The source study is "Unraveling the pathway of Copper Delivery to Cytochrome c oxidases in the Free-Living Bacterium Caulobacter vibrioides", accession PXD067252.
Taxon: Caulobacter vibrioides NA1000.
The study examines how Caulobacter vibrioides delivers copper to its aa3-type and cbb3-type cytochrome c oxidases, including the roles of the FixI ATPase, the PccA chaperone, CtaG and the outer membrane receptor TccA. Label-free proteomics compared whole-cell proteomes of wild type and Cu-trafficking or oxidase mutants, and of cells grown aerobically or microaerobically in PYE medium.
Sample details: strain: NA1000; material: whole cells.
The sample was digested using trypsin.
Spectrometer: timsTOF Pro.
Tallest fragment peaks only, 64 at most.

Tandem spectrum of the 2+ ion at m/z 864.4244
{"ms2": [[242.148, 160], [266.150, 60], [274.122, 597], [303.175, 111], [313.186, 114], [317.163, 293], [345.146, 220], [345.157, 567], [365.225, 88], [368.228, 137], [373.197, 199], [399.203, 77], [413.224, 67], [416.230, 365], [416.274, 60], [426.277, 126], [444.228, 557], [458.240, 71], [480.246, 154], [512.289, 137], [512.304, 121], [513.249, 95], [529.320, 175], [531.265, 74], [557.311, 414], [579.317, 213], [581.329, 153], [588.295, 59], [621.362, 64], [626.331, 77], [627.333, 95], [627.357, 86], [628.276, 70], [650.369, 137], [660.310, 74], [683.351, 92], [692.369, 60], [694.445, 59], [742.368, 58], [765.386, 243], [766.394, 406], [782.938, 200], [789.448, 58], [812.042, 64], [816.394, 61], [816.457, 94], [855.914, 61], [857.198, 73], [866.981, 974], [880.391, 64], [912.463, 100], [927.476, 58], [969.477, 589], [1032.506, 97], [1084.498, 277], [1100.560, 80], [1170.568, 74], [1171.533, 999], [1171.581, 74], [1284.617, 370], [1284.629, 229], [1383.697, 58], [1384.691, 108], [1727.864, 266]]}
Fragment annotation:
  242.148 AAV internal
  274.122 b3
  303.175 y3
  317.163 a4
  345.157 b4
  416.230 a5
  444.228 b5
  557.311 b6
  579.317 y5
  626.331 b7-H2O
  650.369 y6
  683.351 y13-H2O++
  765.386 y7
  816.394 b9
  855.914 p-NH3++
  912.463 y8
  969.477 y9
  1084.498 y10
  1171.533 y11
  1284.617 y12
  1383.697 y13
Rank 1: AMAAVLSDGFDAYLAGR
Conf.: high, 99%
Backbone bonds with an ion: 11 of 16
Protein match: Acetyltransferase domain protein (CCNA_01302, A0A0H3C680)
Residues: 133-149
Order not fixed by the main ion series: A1-A3, Y13-L14, A15-R17